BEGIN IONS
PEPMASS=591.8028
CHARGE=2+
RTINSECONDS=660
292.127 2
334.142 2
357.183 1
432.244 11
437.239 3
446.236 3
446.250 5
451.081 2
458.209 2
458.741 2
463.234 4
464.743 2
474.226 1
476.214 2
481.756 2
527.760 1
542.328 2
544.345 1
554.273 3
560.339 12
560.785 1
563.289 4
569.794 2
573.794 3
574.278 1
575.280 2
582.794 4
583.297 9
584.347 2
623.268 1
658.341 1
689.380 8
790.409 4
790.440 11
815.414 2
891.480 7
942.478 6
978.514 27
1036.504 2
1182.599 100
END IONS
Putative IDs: {"GFSTTEKPTSK": 0.99}
PTMs: none
Molecular formula: C51H83N13O19
Calculated mass: 1181.5928 Da
Backbone bonds with an ion: 8 of 10
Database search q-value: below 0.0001
Organism: Caulobacter vibrioides
Neutral mass: 1181.591 Da
Peak assignments: 292.127 -> b3+; 432.244 -> y4+; 437.239 -> y8-H2O++; 446.236 -> y8++; 476.214 -> b5-H2O+; 542.328 -> y5-H2O+; 560.339 -> y5+; 563.289 -> y10++; 582.794 -> prec-H2O++; 583.297 -> prec-NH3++; 623.268 -> b6+; 689.380 -> y6+; 790.440 -> y7+; 891.480 -> y8+; 978.514 -> y9+; 1036.504 -> b10+; 1182.599 -> prec+

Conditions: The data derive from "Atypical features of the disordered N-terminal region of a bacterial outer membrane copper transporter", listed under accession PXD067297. Origin (species): Caulobacter vibrioides NA1000. The sample: strain: NA1000; medium: PYE. The enzyme used for digestion was trypsin. For these measurements the instrument was timsTOF Pro.